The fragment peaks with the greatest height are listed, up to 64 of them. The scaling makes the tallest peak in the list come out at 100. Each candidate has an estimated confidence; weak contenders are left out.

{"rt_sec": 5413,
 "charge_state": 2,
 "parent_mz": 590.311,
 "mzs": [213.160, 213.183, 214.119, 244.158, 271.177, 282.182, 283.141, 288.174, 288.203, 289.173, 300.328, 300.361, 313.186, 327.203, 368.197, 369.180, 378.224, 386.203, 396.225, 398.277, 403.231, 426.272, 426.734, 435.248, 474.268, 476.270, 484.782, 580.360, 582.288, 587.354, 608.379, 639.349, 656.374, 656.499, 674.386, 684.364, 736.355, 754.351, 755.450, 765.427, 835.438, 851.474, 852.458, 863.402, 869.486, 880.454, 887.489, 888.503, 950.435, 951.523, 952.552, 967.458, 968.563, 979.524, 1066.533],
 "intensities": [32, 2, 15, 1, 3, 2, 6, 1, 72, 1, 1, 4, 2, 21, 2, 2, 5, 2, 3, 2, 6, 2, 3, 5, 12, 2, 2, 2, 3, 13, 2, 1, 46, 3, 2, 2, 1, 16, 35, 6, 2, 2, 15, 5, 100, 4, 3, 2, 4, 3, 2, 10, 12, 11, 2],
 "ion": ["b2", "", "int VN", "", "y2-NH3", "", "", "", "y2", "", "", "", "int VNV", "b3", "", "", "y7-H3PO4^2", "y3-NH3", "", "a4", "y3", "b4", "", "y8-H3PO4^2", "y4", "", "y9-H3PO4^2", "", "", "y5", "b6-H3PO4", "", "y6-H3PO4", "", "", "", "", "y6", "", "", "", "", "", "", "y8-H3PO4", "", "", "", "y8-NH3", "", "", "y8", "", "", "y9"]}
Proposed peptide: IVNVS[Phospho]LADLR
Confidence: 0.99
Close rivals: none
Modified residues: phosphorylation on S5 | Molecular formula: C48H87N14O18P | Share of listed intensity explained: 72% | Bond coverage: 8 of 9 | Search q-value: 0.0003 | Protein's organism: Homo sapiens

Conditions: organism=Homo sapiens. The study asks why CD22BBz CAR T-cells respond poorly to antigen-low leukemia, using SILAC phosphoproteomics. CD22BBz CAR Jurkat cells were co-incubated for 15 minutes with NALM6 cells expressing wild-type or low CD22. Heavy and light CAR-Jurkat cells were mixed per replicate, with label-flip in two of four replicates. Digestion enzyme: trypsin. Fragment spectra were generated by HCD and measured on Q Exactive HF-X.